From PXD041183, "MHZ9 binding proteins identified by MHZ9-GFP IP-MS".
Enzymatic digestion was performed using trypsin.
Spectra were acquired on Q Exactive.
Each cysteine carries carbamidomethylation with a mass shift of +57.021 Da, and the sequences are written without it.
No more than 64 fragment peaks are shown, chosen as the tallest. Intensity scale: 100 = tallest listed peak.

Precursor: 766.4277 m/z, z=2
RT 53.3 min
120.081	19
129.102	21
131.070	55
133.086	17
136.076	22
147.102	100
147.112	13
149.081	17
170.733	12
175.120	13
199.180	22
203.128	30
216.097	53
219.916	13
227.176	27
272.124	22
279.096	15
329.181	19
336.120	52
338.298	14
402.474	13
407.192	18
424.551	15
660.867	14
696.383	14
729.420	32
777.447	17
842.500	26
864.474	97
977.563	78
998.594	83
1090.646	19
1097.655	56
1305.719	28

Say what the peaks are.
- imm Y, 136.076
- y(1), 175.120
- int. DGV, 272.124
- b(2), 279.096
- b(3), 336.120
- y(7), 729.420
- y(8), 842.500
- y(10), 998.594
- y(11), 1097.655

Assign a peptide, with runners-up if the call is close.
YDGVVGVLGALEAIR (confident, 99%)